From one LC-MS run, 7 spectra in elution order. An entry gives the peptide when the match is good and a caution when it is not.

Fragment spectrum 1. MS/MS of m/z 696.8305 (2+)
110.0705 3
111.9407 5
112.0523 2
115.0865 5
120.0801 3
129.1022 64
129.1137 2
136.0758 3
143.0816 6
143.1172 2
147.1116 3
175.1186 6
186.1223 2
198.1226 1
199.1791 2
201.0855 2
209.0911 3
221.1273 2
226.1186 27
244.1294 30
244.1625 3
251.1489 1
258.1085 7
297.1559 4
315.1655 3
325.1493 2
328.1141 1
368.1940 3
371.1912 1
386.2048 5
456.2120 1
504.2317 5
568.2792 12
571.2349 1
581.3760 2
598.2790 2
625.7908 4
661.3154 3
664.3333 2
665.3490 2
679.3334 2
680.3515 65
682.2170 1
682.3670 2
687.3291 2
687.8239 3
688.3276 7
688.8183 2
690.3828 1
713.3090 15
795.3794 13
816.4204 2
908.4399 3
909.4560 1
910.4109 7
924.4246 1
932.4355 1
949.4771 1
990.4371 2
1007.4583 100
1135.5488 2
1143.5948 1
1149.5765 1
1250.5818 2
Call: AADKPDDPNFFR (firm)
Share of listed intensity explained: 65%
Peak labels: y1 (175.12); y5 (680.35); y6 (795.38); y7 (910.41); y8 (1007.46); y8(2+) (504.23); y9 (1135.55); y9(2+) (568.28); y10 (1250.58); y10(2+) (625.79); y11(2+) (661.32); b2 (143.08); b3 (258.11); b4 (386.20); b6 (598.28); b7 (713.31); y8-17 (990.44); b4-18 (368.19); a2 (115.09); precursor-18(2+) (687.82); internal DK (244.13); internal ADK (315.17); internal PDD (328.11); internal DKPD (456.21); imm F (120.08); imm R (129.11)

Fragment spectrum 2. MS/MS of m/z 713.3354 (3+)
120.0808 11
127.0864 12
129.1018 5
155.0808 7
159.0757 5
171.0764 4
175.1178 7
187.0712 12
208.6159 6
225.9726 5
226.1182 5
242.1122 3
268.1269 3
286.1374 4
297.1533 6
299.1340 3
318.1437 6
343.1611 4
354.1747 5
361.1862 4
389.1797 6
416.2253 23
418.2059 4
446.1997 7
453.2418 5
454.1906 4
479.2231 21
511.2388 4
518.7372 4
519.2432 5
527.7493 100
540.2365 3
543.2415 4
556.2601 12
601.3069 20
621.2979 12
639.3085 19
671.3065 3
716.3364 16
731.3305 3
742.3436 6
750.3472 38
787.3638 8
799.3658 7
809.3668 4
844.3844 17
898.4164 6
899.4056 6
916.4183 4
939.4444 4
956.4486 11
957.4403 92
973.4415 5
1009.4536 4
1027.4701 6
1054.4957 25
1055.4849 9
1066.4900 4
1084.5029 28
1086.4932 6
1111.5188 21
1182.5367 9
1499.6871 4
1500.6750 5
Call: GEVGPAGAP[Oxidation]GFAGPP[Oxidation]GADGQP[Oxidation]GAR (fair)
Peak labels: y1 (175.12); y4 (416.23); y4(2+) (208.62); y6 (601.31); y7 (716.34); y8 (787.36); y9 (844.38); y10 (957.44); y10(2+) (479.22); y11 (1054.50); y11(2+) (527.75); y12 (1111.52); y12(2+) (556.26); y13 (1182.54); y16 (1499.69); y16(2+) (750.35); y20(2+) (898.42); b2 (187.07); b3 (286.14); b4 (343.16); b8 (639.31); b10 (809.37); b11 (956.45); b12 (1027.47); b13 (1084.50); y11-18(2+) (518.74); y11-17(2+) (519.24); b3-18 (268.13); b8-18 (621.30); b13-18 (1066.49); a2 (159.08); internal GP-28 (127.09); internal GP (155.08); internal P[Oxidation]G (171.08); internal GPA (226.12); internal QP[Oxidation] (242.11); internal PAGA (297.15); internal GQP[Oxidation] (299.13); internal P[Oxidation]GF (318.14); internal AP[Oxidation]GF (389.18); internal P[Oxidation]GFAG (446.20); internal PP[Oxidation]GAD (454.19); imm F (120.08)

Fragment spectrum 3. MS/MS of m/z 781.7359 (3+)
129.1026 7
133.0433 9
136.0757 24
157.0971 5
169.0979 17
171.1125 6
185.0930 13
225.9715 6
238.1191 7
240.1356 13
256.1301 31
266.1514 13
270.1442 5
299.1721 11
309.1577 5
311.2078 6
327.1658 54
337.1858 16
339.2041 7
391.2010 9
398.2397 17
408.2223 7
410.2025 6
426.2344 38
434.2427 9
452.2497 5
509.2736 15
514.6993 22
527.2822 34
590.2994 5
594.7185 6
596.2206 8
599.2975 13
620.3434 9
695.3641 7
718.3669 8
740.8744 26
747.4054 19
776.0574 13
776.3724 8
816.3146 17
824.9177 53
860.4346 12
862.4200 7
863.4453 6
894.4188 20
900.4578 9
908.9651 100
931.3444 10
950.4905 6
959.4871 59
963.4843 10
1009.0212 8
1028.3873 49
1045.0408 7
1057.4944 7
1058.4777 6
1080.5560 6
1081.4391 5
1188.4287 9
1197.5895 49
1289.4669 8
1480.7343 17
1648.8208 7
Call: SPAAVTPAPAPSVPHTN[Deamidated]GTSVQQK (firm)
Share of listed intensity explained: 73%
Peak labels: y7 (747.41); y8 (862.42); y9 (963.48); y11 (1197.59); y11(2+) (599.30); y14 (1480.73); y14(2+) (740.87); y16 (1648.82); y16(2+) (824.92); y17(2+) (860.43); y18(2+) (908.97); y19(2+) (959.49); y20(2+) (1009.02); b2 (185.09); b3 (256.13); b4 (327.17); b5 (426.23); b6 (527.28); b8 (695.36); y1-18 (129.10); y6-17(2+) (337.19); y11-18(2+) (590.30); y18-17(2+) (900.46); y19-18(2+) (950.49); b3-18 (238.12); b4-18 (309.16); b5-18 (408.22); b6-18 (509.27); a2 (157.10); a4 (299.17); a5 (398.24); precursor-17(3+) (776.06); internal PA (169.10); internal AV (171.11); internal PAA (240.14); internal PAP (266.15); internal TPA (270.14); internal PAAV (339.20); internal PAPAP (434.24); internal PAPSV (452.25)

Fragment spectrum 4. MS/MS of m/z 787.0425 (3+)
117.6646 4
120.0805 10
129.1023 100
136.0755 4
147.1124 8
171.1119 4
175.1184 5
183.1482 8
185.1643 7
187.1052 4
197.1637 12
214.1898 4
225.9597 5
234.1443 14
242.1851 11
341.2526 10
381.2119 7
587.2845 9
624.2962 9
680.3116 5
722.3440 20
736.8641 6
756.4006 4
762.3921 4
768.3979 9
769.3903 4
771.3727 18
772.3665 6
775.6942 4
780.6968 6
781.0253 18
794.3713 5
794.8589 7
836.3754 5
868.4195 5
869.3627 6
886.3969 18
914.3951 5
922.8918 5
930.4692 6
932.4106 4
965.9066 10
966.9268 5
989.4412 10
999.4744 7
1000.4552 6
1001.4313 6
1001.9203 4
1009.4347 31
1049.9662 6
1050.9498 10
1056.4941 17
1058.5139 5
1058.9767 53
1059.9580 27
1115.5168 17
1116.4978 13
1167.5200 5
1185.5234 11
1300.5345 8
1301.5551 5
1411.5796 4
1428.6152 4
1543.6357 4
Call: KIVSSGDKDQDEGLDFNEFSK at M+1 (firm)
Share of listed intensity explained: 68%
Peak labels: y1 (147.11); y2 (234.14); y3 (381.21); y5 (624.30); y6 (771.37); y7 (886.40); y8 (999.47); y9 (1056.49); y10 (1185.52); y12 (1428.62); y13 (1543.64); y14(2+) (836.38); y17(2+) (965.91); y18(2+) (1009.43); y19(2+) (1058.98); y20(2+) (1115.52); b2 (242.19); b3 (341.25); b11(2+) (587.28); b13(2+) (680.31); b14(2+) (736.86); b15(2+) (794.37); b18(2+) (989.44); y1-18 (129.10); y7-17 (869.36); y10-18 (1167.52); y12-17 (1411.58); y19-18(2+) (1049.97); a2 (214.19); precursor-18(3+) (780.70); precursor-17(3+) (781.03); internal GL (171.11); internal VS (187.11); imm F (120.08)

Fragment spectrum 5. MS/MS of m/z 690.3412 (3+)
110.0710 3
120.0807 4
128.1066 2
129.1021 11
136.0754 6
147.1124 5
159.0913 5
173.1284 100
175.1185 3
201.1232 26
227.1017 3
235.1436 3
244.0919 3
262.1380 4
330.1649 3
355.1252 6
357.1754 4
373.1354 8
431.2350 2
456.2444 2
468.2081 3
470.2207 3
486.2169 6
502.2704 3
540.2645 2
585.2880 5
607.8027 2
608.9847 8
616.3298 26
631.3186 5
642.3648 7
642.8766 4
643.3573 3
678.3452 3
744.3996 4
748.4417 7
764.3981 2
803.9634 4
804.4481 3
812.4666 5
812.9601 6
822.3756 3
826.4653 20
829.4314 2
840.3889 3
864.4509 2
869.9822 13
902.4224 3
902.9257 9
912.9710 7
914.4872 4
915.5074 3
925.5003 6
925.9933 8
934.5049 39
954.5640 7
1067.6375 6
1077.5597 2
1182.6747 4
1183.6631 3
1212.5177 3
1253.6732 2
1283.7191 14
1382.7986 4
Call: [Carbamidomethyl]-SEHAVTSAWEGLLEAGQAR (speculative) / SEH[Carbamidomethyl]AVTSAWEGLLEAGQAR (speculative)
These differ only in where the modification sits.
Peak labels, taking the likeliest candidate: y1 (175.12); y4 (431.24); y5 (502.27); y6 (631.32); y7 (744.40); y9 (914.49); b8 (840.39); b11 (1212.52); b8-18 (822.38); imm H (110.07); imm W (159.09)

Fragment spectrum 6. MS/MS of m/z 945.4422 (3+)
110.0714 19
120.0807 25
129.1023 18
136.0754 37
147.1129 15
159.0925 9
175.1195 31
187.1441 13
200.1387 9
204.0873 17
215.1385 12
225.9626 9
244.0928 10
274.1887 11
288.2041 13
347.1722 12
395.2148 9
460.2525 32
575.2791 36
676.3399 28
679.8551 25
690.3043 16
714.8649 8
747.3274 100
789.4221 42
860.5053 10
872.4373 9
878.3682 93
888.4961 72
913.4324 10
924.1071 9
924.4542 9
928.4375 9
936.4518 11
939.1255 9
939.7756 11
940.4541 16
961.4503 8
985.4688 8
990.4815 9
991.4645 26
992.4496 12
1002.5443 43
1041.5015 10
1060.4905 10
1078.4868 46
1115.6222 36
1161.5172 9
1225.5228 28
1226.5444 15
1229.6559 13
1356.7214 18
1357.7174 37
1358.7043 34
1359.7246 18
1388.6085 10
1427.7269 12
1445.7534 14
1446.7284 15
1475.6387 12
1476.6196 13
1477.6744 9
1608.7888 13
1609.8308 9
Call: RLDYQLVNINESYM[Oxidation]SLMGDN[Deamidated]GEVR at M+1 (good)
Share of listed intensity explained: 67%
Peak labels: y1 (175.12); y2 (274.19); y4 (460.25); y5 (575.28); y6 (690.30); y7 (747.33); y8 (878.37); y9 (991.46); y10 (1078.49); y11 (1225.52); y12 (1388.61); y13 (1475.64); b5 (676.34); b6 (789.42); b6(2+) (395.21); b7 (888.50); b8 (1002.54); b9 (1115.62); b10 (1229.66); b11 (1358.70); b11(2+) (679.86); b12 (1445.75); b13 (1608.79); y10-18 (1060.49); y11-64 (1161.52); b12-18 (1427.73); b12-17(2+) (714.86); b15-17(2+) (913.43); a7 (860.51); internal NE (244.09); imm Y (136.08)

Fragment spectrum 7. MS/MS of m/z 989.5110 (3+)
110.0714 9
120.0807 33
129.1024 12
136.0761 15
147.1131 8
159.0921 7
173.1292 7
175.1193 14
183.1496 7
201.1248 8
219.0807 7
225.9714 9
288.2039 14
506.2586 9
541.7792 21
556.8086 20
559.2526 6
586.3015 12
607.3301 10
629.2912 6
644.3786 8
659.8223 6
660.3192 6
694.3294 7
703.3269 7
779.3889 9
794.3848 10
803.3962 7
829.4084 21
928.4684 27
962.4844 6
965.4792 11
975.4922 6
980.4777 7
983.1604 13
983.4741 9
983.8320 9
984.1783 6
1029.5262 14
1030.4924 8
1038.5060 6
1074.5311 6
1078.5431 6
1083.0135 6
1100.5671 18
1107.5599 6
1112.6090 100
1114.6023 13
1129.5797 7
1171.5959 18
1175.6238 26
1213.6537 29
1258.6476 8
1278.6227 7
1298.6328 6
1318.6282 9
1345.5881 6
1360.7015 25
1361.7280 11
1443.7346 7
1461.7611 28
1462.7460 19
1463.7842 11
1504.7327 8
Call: REDDISIVTAAM[Oxidation]SVTFTPGTNVIQDLR at M+1 (good)
Share of listed intensity explained: 61%
Peak labels: y1 (175.12); y2 (288.20); y5 (644.38); y10 (1112.61); y10(2+) (556.81); y11 (1213.65); y11(2+) (607.33); y13 (1461.76); b5 (629.29); b7 (829.41); b8 (928.47); b9 (1029.53); b10 (1100.57); b11 (1171.60); b11(2+) (586.30); b12 (1318.63); b12(2+) (659.82); b13(2+) (703.33); b14 (1504.73); b15(2+) (803.40); b9-18(2+) (506.26); b10-18(2+) (541.78); b13-18(2+) (694.33); b15-18(2+) (794.38); precursor-18(3+) (983.16); internal IS-28 (173.13); internal IS (201.12); internal AM[Oxidation] (219.08); imm F (120.08); b12(2+) 13C (660.32)

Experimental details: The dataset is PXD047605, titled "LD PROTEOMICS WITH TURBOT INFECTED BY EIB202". The sample originates from Scophthalmus maximus. Experimental condition: material: liver lipid droplets; time: 48 hours post-injection; treatment: PBS injection (control). Enzyme: trypsin. The fragmentation method was HCD, and the measurements were made on Q Exactive HF.